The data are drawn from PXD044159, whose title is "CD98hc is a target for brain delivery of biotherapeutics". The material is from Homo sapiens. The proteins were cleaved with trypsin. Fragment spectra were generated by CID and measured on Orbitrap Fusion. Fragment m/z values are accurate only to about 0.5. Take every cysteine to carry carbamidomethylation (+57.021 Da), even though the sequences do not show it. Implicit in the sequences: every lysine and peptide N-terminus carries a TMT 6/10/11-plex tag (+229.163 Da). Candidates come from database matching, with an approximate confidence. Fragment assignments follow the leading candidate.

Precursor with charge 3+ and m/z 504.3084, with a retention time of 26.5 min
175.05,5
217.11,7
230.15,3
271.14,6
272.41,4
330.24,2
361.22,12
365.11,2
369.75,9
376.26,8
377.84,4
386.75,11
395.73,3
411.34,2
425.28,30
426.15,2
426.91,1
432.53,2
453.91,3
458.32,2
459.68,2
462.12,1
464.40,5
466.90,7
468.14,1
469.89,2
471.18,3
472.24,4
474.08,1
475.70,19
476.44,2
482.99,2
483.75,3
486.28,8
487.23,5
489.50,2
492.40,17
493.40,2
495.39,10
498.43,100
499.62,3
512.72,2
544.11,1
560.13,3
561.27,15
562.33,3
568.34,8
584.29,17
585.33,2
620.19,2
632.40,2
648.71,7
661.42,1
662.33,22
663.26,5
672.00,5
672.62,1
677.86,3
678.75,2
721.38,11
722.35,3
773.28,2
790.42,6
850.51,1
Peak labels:
y1 376.26
y3 561.27
y4 662.33
y5 790.42
y5(2+) 395.73
y6(2+) 464.40
b3 471.18
b4 584.29
b5 721.38
b5(2+) 361.22
b6(2+) 425.28
b7(2+) 475.70
b9(2+) 568.34
y2-18 486.28
y5-18(2+) 386.75
b8-18(2+) 495.39
precursor-18(3+) 498.43
y3 13C 562.33
b4 13C 585.33
y4 13C 663.26
b5 13C 722.35
Rank 1: ALGIHQTGQK, probability 99%
Modified residues: only the fixed ones | Calculated mass: 1509.9033 Da | Precursor mass error: +0.0 ppm | Share of listed intensity explained: 68% | Protein match: Transcriptional regulator QRICH1 (QRICH1, Q2TAL8) | Organism: Homo sapiens | Neutral mass: 1509.903 Da